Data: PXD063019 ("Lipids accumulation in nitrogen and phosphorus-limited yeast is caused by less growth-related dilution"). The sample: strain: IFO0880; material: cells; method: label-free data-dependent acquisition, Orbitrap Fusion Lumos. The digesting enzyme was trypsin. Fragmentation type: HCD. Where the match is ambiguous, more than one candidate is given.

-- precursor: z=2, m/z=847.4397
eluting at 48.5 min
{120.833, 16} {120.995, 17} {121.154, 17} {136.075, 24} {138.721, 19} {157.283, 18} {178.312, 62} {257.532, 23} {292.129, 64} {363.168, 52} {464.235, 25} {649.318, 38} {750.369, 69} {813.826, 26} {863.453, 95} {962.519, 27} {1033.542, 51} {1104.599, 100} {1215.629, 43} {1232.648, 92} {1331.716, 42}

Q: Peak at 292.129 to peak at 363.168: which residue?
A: gap=71.039; residue=alanine (A); residue mass=71.037

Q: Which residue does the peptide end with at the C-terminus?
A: Lysine, symbol K.

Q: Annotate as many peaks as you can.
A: 464.235 = y(4)+, 649.318 = y(6)+ +GQ, 750.369 = y(7)+ +T, 863.453 = y(8)+ +L, 962.519 = y(9)+ +V, 1033.542 = y(10)+ +A, 1104.599 = y(11)+ +A, 1232.648 = y(12)+ +Q, 292.129 = b(3)+ +YGA, 363.168 = b(4)+ +A, 1331.716 = b(14)+, 1215.629 = y(12)-NH3+, 136.075 = Y immonium

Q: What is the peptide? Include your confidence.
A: YGAAVQAAVLTGQTSEK
Estimated confidence: almost certain, 99%

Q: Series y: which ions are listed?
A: y4, y6, y7, y8, y9, y10, y11 and y12.

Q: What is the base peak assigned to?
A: Peak m/z 1104.599 -> y(11)+: the last 11 residues (AAVLTGQTSEK), charge 1+.